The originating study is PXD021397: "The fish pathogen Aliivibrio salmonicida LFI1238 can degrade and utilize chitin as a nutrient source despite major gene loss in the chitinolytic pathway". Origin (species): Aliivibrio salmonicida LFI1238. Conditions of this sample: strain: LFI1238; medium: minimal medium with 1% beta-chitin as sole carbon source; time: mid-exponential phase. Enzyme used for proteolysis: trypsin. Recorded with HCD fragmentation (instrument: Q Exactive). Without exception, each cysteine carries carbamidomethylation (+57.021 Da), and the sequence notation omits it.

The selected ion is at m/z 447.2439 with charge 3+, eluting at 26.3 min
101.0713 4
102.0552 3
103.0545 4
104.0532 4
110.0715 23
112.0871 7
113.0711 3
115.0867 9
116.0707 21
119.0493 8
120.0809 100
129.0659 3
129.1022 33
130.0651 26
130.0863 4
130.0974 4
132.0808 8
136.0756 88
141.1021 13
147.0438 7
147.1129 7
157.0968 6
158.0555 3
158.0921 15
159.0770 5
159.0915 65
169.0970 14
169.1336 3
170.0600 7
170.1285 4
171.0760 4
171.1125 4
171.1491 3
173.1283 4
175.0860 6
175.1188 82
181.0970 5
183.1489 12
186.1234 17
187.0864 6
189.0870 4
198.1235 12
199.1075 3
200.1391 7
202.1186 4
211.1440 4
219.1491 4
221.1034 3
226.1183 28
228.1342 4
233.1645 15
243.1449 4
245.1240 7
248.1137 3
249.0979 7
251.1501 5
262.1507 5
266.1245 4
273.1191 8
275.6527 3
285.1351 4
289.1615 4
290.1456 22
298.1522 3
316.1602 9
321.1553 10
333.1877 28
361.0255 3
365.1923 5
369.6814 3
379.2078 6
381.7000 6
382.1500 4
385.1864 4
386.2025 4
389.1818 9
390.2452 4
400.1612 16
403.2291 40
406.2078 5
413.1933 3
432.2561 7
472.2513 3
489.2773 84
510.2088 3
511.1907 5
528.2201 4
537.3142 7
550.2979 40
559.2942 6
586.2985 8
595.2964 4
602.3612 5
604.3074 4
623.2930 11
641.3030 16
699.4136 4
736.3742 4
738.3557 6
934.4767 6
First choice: IQHFDPLGVASR
Estimated probability: 0.99
Elemental formula: C60H94N18O17 | Precursor error: +4.1 ppm | Intensity explained: 39% | Protein match: RNA polymerase sigma-54 factor (rpoN, B6EMA2) | Protein's organism: Aliivibrio salmonicida
Explained peaks:
101.07: imm(Q)
110.07: imm(H)
112.09: imm(R-NH3)
120.08: imm(F)
158.09: y1-NH3
175.12: y1
228.13: internal-GVA
245.12: y2-NH3
262.15: y2
316.16: y3-NH3
321.16: b5++
333.19: y3
369.68: b6++
379.21: b3
400.16: internal-HFD
413.19: internal-QHF
432.26: y4
472.25: y5-NH3
489.28: y5
528.22: internal-QHFD
602.36: y6
623.29: b5-H2O
641.30: b5
699.41: y7
738.36: b6